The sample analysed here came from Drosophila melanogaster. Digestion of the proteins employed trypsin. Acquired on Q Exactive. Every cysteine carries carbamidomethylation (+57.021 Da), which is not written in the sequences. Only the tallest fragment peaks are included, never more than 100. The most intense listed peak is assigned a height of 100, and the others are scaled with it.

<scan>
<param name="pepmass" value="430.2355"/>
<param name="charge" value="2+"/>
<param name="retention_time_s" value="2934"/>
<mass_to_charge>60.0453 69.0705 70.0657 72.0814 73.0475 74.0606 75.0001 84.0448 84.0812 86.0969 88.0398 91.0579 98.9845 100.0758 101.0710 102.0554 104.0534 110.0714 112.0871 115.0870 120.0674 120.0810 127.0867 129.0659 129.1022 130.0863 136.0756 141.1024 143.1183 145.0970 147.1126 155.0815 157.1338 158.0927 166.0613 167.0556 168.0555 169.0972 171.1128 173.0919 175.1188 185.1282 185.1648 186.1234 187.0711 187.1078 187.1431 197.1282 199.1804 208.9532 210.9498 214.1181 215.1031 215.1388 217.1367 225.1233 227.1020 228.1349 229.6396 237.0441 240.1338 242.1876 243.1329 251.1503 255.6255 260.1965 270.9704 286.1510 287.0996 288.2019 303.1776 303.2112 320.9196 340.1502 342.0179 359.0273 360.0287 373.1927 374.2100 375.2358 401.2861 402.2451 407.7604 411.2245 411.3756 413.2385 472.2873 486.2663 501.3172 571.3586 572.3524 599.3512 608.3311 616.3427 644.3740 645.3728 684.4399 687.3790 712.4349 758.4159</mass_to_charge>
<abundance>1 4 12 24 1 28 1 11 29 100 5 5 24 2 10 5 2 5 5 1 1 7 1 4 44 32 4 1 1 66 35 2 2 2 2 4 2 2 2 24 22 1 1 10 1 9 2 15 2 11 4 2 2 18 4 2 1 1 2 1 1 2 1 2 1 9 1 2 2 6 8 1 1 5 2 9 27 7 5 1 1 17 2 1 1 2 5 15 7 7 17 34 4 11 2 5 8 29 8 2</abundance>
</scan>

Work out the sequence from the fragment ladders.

The precursor ion (m/z 430.2355, charge 2+) has a neutral mass of 858.456 Da.

y ladder, read from the C-terminal end, beginning with water plus a proton (19.018):
y1 175.1188: +156.1010 = R
y2 288.2019: +113.0831 = L/I
y3 401.2861: +113.0842 = L/I
y5 572.3524: +171.0663 = a gap, perhaps G + N
y6 687.3790: +115.0266 = D
y7 758.4159: +71.0369 = A
The last y ion falls 101.05 short of MH+, which corresponds to T

These steps get as far as TAD<171.0663>LLR, leaving the gaps open. L stands for leucine or isoleucine, which have the same mass.

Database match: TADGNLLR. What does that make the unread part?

171.0663: GN, 171.064 by calculation
The whole peptide comes to 858.456 Da, against 858.456 measured.

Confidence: 99%
Peak labels: 74.0606 (a1) | 86.0969 (immonium L/I) | 88.0398 (immonium D) | 112.0871 (immonium R-NH3) | 145.0970 (a2) | 155.0815 (b2-H2O) | 158.0927 (y1-NH3) | 173.0919 (b2) | 175.1188 (y1) | 287.0996 (int(DGN)) | 288.2019 (y2) | 401.2861 (y3) | 572.3524 (y5) | 687.3790 (y6) | 758.4159 (y7)